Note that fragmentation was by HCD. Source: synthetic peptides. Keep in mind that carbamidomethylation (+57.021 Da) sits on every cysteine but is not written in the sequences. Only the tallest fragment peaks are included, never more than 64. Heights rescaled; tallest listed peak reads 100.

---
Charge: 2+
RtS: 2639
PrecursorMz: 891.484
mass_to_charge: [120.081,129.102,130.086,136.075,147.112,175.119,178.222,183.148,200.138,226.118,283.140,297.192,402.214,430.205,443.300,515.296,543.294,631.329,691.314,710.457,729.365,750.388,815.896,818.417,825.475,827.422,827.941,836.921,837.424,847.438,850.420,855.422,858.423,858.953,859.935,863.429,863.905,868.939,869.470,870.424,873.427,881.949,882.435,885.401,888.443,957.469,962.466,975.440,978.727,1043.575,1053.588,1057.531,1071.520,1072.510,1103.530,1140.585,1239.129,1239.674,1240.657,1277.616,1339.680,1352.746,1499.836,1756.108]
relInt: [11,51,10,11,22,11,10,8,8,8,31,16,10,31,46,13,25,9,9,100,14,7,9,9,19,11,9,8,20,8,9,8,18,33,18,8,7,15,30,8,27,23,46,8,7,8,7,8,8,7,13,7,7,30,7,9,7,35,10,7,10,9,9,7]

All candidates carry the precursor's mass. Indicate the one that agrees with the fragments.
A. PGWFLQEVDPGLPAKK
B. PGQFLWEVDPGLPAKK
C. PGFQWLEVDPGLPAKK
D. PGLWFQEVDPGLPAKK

B (PGQFLWEVDPGLPAKK). Matched b and y ion counts: 11 for A, 17 for B, 13 for C and 11 for D.

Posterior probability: 0.99
Interpreted peaks: 147.112 = y1, 443.300 = y4, 710.457 = y7, 825.475 = y8, 1053.588 = y10, 1239.674 = y11, 1352.746 = y12, 1499.836 = y13, 283.140 = b3, 430.205 = b4, 543.294 = b5, 729.365 = b6, 858.423 = b7, 957.469 = b8, 1072.510 = b9, 1339.680 = b12, 818.417 = b15²⁺, 129.102 = y1-H2O, 130.086 = y1-NH3, 402.214 = a4, 515.296 = a5, 200.138 = int AK, 297.192 = int PAK, 120.081 = immonium F